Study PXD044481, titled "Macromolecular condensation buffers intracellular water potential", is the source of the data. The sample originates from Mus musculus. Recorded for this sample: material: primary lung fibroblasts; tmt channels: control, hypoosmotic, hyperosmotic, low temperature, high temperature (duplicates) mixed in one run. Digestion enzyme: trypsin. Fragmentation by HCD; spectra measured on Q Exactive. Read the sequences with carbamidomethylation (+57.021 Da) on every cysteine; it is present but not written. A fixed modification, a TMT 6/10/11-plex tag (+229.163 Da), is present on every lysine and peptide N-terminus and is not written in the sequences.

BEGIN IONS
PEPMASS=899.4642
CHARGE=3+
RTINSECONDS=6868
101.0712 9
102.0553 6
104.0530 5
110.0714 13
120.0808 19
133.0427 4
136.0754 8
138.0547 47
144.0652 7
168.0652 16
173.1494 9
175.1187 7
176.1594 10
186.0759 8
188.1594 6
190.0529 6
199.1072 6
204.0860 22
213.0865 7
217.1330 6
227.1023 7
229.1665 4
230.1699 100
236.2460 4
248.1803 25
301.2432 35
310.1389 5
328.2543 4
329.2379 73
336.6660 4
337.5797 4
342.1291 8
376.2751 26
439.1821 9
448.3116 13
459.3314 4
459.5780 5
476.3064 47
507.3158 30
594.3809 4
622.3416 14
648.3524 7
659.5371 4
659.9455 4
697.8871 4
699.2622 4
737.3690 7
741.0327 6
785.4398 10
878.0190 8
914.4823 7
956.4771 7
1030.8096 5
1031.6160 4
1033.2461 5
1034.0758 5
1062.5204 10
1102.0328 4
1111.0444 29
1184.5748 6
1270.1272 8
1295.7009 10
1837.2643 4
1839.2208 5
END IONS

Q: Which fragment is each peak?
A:
| m/z | ion |
|---|---|
| 376.2751 | y1 +K |
| 507.3158 | y2 +M |
| 622.3416 | y3 +D |
| 737.3690 | y4 +D |
| 1295.7009 | y7 +SNK |
| 648.3524 | y7^2 |
| 697.8871 | y8^2 +V |
| 956.4771 | y12^2 |
| 1062.5204 | y14^2 +PD |
| 1111.0444 | y15^2 +P |
| 741.0327 | y15^3 |
| 1184.5748 | y16^2 +F |
| 329.2379 | b1 +V |
| 476.3064 | b2 +F |
| 785.4398 | b5 +PPD |
| 914.4823 | b6 +E |
| 1102.0328 | y15-18^2 |
| 301.2432 | a1 |
| 448.3116 | a2 |
| 213.0865 | PD internal |
| 310.1389 | PPD internal |
| 342.1291 | PDE internal |
| 439.1821 | PPDE internal |
| 699.2622 | PPDEME internal |
| 101.0712 | imm. Q |
| 102.0553 | imm. E |
| 104.0530 | imm. M |
| 120.0808 | imm. F |
| 230.1699 | cleaved tag |

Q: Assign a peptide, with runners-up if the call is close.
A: VFPPDEMEQVSNKDDMK (99%)